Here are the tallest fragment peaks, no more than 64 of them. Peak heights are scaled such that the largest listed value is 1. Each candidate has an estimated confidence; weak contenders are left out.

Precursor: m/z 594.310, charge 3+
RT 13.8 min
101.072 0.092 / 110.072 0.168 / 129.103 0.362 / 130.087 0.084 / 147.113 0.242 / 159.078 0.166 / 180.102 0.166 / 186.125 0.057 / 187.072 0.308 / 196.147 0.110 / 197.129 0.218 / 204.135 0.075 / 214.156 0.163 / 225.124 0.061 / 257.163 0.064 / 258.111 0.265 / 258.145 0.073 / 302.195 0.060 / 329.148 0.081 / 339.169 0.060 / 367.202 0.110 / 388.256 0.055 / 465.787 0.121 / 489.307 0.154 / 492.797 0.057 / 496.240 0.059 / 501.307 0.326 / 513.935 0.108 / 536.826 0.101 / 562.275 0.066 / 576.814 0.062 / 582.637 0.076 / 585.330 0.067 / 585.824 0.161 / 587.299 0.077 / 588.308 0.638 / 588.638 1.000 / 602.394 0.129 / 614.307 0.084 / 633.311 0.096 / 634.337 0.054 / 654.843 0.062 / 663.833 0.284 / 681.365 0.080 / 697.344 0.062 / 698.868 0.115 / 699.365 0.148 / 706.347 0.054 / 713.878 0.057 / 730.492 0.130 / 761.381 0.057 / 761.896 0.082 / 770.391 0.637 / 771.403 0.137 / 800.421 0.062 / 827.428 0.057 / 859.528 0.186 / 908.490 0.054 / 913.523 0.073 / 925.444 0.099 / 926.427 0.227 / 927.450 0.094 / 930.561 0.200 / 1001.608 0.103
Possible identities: {"QLGGVVTRAEHHEYGK": "99%"}
Molecular formula: C77H121N25O24
Calculated monoisotopic mass: 1779.9016 Da
Intensity explained: 49%
From protein: GMP synthase [glutamine-hydrolyzing] (guaA, A0A1M6IVY8)
Residues: 95-110
Measured neutral mass: 1779.908 Da
Matched peaks: 147.113 = y1 | 204.135 = y2 | 367.202 = y3 | 496.240 = y4 | 633.311 = y5 | 614.307 = y10^2 | 663.833 = y11^2 | 770.391 = y14^2 | 129.103 = y1-18 | 130.087 = y1-17 | 186.125 = y2-18 | 761.381 = y14-18^2 | 225.124 = b2-17 | 339.169 = b4-17 | 634.337 = b12-18^2 | 698.868 = b13-18^2 | 699.365 = b13-17^2 | 101.072 = a1 | 214.156 = a2 | 588.308 = prec-18^3 | 588.638 = prec-17^3 | 110.072 = imm(H)

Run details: The sample material stems from Desulfofundulus sp. TPOSR. Sample details: strain: TPOSR (DSM 110707); genome: GCF_011393055.1; material: cells; treatment: lactate (20 mM) as electron donor; time: mid-exponential phase. Cleaved with trypsin. Note that the data were acquired on Orbitrap Exploris 480 with HCD fragmentation.